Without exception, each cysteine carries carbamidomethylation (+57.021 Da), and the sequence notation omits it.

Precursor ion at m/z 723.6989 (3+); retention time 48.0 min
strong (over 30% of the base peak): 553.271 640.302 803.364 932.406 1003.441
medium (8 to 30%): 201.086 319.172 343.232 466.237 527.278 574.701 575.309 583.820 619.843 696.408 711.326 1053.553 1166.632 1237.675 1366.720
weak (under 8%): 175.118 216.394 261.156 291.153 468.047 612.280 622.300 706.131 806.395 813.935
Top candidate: KLTPQQLEDLAEYSSFSGR [high]
Mods: none | Elemental formula: C95H149N25O33 | Calculated monoisotopic mass: 2168.0750 Da | Explained intensity: 86% | Bonds covered: 11 of 18 | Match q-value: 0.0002 | Stretches of unproven order: K1-T3, P4-Q6, L7-D9, S17-G18
Identified fragments:
y1 +R	175.118
y3 +SG	319.172
y4 +F	466.237
y5 +S	553.271
y6 +S	640.302
y7 +Y	803.364
y8 +E	932.406
y9 +A	1003.441
b3 +KLT	343.232
b6 +PQQ	696.408
b9 +LED	1053.553
b9^2	527.278
b10 +L	1166.632
b10^2	583.820
b11 +A	1237.675
b12 +E	1366.720
b10-NH3^2	575.309
int. AE	201.086
int. PQQLED	711.326

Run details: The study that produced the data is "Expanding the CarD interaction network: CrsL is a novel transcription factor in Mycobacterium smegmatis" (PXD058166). Taxon: Mycolicibacterium smegmatis. Conditions of this sample: material: cells; genotype: CarD-FLAG; treatment: anhydrotetracycline induction; dose: 1 ng/mL anhydrotetracycline; time: stationary phase (24 h); medium: Middlebrook 7H9 with 0.2% glycerol and 0.05% Tween 80; extract: anti-FLAG immunoprecipitation eluate. The enzyme used for digestion was trypsin. Recorded with HCD fragmentation (instrument: Orbitrap Fusion Lumos).